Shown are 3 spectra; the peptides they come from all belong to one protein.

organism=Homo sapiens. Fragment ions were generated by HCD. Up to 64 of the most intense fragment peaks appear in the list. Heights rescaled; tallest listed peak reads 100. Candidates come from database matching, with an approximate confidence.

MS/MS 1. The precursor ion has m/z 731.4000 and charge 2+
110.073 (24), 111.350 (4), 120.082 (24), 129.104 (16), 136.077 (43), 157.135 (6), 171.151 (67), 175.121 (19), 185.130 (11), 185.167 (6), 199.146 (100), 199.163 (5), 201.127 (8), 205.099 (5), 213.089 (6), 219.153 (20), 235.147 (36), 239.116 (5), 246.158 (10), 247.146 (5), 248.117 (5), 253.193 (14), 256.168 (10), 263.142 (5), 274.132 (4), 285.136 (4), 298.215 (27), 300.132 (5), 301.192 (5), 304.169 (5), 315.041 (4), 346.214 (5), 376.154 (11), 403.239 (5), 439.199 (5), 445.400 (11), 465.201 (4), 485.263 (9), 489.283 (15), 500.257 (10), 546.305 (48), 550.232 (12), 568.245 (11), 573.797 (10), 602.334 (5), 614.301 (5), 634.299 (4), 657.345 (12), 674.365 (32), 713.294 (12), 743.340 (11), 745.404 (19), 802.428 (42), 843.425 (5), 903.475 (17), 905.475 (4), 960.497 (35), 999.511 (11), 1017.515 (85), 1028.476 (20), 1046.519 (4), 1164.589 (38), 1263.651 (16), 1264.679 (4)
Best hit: VVVFGGTGAQGGSVAR - 0.99
What each peak is: 120.082 immonium F, 171.151 a2, 175.121 y1, 199.146 b2, 205.099 int(FG), 219.153 int(VF-CO), 246.158 y2, 247.146 int(VF), 298.215 b3, 304.169 int(VFG), 346.214 int(VVF), 403.239 int(VVFG), 489.283 y5, 500.257 y12-H2O^2, 546.305 y6, 573.797 y13-H2O^2, 657.345 y7-NH3, 674.365 y7, 745.404 y8, 802.428 y9, 903.475 y10, 960.497 y11, 999.511 y12-H2O, 1017.515 y12, 1164.589 y13, 1263.651 y14

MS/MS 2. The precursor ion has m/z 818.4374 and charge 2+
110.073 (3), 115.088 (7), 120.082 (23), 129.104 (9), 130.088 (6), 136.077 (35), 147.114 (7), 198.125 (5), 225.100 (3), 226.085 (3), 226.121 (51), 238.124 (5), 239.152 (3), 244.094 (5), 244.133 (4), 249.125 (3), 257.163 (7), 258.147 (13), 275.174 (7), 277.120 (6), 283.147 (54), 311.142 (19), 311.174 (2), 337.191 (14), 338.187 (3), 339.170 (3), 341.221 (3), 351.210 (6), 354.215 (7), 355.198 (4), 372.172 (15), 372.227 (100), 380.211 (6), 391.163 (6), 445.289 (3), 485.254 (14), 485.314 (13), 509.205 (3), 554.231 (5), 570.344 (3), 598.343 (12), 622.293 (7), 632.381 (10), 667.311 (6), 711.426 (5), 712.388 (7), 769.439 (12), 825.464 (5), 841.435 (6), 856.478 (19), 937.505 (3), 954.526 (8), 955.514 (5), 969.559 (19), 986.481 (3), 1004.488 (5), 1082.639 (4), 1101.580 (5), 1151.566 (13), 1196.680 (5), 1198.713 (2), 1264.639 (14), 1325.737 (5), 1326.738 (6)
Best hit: YFENLLSHFLPQK - 0.99
What each peak is: 110.073 immonium H, 120.082 immonium F, 129.104 y1-H2O, 130.088 y1-NH3, 136.077 immonium Y, 147.114 y1, 198.125 int(PQ-CO), 225.100 int(SH), 226.085 int(EN-H2O), 226.121 int(PQ), 244.094 int(EN), 249.125 int(FE-CO), 257.163 y2-H2O, 258.147 y2-NH3, 275.174 y2, 277.120 int(FE), 283.147 a2, 311.142 b2, 338.187 int(LSH), 341.221 int(NLL), 354.215 y3-H2O, 355.198 y3-NH3, 372.172 int(SHF), 372.227 y3, 391.163 int(FEN), 485.254 int(LSHF), 485.314 y4, 554.231 b4, 632.381 y5, 667.311 b5, 769.439 y6, 856.478 y7, 969.559 y8, 986.481 b8-H2O, 1004.488 b8, 1082.639 y9, 1151.566 b9, 1196.680 y10, 1264.639 b10, 1325.737 y11, 1326.738 y11 M+1

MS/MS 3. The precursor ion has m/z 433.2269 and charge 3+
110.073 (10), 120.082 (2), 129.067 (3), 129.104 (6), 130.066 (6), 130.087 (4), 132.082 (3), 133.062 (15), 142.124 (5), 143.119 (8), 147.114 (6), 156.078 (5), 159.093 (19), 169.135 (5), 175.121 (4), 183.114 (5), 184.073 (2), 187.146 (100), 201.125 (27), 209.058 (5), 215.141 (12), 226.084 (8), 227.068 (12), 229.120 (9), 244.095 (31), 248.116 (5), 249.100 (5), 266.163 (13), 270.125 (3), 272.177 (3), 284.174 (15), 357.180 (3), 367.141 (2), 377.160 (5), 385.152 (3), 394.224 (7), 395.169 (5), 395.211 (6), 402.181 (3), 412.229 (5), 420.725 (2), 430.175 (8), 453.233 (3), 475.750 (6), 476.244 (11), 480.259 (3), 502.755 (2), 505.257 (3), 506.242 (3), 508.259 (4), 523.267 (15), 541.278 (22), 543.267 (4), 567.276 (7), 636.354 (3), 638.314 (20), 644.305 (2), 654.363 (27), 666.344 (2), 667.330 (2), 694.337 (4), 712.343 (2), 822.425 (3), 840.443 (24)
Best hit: TLDQWLEQHK - 0.99
What each peak is: 110.073 immonium H, 129.104 y1-H2O, 130.087 y1-NH3, 147.114 y1, 159.093 immonium W, 187.146 a2, 201.125 int(LD-CO), 215.141 b2, 229.120 int(LD), 244.095 int(DQ), 266.163 y2-H2O, 284.174 y2, 357.180 int(LDQ), 377.160 int(EQH-H2O), 394.224 y3-H2O, 395.169 int(EQH), 395.211 y3-NH3, 420.725 y6^2, 430.175 int(DQW), 475.750 y7-H2O^2, 476.244 y7-NH3^2, 508.259 int(LEQH), 523.267 y4-H2O, 541.278 y4, 567.276 b9-H2O^2, 636.354 y5-H2O, 644.305 b5, 654.363 y5, 822.425 y6-H2O, 840.443 y6

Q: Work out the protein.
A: NmrA-like family domain-containing protein 1 (NMRAL1, Q9HBL8).

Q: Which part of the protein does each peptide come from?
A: VVVFGGTGAQGGSVAR (7-22), YFENLLSHFLPQK (155-167), TLDQWLEQHK (284-293).

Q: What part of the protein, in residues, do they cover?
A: Coverage = 39/299 residues = 13%.